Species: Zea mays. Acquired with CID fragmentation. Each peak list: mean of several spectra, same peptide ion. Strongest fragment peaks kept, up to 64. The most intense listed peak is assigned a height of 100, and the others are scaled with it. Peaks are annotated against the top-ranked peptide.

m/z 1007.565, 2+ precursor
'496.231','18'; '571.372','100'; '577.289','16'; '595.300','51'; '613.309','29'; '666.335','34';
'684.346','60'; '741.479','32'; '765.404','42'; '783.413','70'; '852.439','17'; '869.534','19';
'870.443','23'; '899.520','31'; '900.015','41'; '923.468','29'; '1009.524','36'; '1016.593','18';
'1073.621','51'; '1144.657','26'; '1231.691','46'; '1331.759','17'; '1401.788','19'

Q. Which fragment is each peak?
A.
* 571.37 = y5
* 741.48 = y7
* 869.53 = y8
* 1016.59 = y9
* 1073.62 = y10
* 1144.66 = y11
* 1231.69 = y12
* 1401.79 = y14
* 899.52 = y18(2+)
* 613.31 = b6
* 684.35 = b7
* 783.41 = b8
* 870.44 = b9
* 496.23 = b5-H2O
* 595.30 = b6-H2O
* 666.34 = b7-H2O
* 765.40 = b8-H2O
* 852.44 = b9-H2O
* 923.47 = b10-H2O
* 900.02 = y18(2+) iso1

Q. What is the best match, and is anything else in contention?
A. ESPLSVAVSAGFQGLPTLLK - 99%

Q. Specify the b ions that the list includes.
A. b6, b7, b8 and b9.

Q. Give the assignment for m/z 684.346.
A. m/z: 684.346 | Ion: b7 | Description: the first 7 residues (ESPLSVA), charge 1+

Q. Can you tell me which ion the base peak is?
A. For m/z 571.372, the assignment is y5: the last 5 residues (PTLLK), charge 1+.

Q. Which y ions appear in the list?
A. y5, y7, y8, y9, y10, y11, y12, y14 and y18.